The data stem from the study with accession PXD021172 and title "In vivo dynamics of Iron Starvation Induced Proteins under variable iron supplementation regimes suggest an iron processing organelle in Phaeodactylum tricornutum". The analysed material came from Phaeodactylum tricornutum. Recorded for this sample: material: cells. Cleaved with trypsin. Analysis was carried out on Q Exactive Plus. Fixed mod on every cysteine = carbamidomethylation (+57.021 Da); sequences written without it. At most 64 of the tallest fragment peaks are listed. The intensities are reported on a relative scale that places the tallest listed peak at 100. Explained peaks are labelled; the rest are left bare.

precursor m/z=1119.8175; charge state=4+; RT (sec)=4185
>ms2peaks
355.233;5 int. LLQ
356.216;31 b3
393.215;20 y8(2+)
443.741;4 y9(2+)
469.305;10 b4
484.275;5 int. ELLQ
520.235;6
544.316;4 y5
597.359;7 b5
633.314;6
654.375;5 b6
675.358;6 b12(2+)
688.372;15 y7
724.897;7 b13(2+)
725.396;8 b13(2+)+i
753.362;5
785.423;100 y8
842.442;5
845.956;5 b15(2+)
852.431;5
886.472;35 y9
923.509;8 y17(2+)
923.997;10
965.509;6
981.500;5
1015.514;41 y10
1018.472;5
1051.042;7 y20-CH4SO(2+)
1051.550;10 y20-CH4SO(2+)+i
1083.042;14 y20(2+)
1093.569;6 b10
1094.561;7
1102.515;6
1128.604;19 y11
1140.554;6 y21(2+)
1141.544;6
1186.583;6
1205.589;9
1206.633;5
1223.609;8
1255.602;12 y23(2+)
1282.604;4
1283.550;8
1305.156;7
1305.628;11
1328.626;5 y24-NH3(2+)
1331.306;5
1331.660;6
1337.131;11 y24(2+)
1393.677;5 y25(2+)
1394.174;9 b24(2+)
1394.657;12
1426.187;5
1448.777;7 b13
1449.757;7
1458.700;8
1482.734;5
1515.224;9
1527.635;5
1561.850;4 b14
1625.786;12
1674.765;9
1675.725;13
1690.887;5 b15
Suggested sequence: IELLQGPNNNKQVIELYTEDGM(ox)DRPFFAVIETPGSGNVVR
Est. probability: 99%
Modifications: oxidation on M22
Chemical formula: C197H311N53O64S
Calculated monoisotopic mass: 4475.2431 Da
Precursor error: -0.5 ppm
Explained intensity: 66%
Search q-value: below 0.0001
Protein's organism: Phaeodactylum tricornutum
Measured neutral mass: 4475.241 Da
Stretches of unproven order: I1-L3, P7-N10, K11-Q12, T18-E19, G21-D23, P25-V29, G34-S35, G36-R40